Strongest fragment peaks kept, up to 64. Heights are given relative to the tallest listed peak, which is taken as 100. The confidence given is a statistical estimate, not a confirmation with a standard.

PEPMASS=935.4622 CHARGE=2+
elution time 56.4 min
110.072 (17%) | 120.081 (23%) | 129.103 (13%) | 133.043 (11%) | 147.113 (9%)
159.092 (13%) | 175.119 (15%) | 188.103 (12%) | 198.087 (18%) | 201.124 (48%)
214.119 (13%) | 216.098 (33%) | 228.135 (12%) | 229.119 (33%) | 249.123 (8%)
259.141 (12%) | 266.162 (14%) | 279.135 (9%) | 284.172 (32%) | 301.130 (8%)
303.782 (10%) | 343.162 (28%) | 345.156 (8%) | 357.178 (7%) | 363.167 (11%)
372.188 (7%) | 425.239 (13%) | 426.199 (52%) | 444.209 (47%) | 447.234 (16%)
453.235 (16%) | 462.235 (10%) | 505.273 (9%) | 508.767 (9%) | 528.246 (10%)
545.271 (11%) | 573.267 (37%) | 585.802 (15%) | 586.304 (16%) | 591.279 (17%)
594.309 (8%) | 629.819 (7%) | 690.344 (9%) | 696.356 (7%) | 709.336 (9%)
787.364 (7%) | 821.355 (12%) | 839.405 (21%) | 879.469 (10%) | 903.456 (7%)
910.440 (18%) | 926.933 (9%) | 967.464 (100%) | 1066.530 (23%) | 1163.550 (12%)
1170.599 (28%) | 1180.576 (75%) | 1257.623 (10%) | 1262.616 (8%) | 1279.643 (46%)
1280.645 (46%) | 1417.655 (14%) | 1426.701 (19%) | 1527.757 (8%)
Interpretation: DINTFVNVGAGSTFYHK
Confidence: firm, 99%
Other possibilities: none close
Mods: none | Formula: C85H124N22O26 | Precursor error: +2.2 ppm | Matched intensity: 76% | Cleavages seen: 13 of 16 | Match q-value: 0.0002 | Measured neutral mass: 1868.910 Da | Order not fixed by the main ion series: D1-I2, G11-T13
What each peak is:
110.07,H immonium
120.08,F immonium
129.10,y1-H2O
147.11,y1
188.10,internal NT-CO
198.09,internal NT-H2O
201.12,a2
214.12,internal VN
216.10,internal NT
228.14,internal IN
229.12,b2
249.12,internal TF
266.16,y2-H2O
284.17,y2
301.13,internal YH
343.16,b3
345.16,internal NTF-H2O
363.17,internal NTF
426.20,b4-H2O
444.21,b4
447.23,y3
462.24,internal NTFV
573.27,b5-H2O
591.28,b5
594.31,y4
690.34,b6
787.36,b7-NH3
839.41,y7
903.46,b8
910.44,y8
967.46,y9
1066.53,y10
1163.55,y11-NH3
1180.58,y11
1262.62,y12-NH3
1279.64,y12
1280.65,y12 13C
1426.70,y13
1527.76,y14

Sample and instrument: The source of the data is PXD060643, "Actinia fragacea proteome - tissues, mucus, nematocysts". Sample species: Actinia fragacea. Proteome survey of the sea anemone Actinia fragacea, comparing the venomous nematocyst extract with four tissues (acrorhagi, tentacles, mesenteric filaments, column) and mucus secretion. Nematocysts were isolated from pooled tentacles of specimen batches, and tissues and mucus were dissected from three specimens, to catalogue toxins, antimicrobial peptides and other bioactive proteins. The sample: extract: SDT buffer protein extract, trypsin digest. The peptides come from proteins digested with trypsin. Instrument = Q Exactive HF; fragmentation = HCD.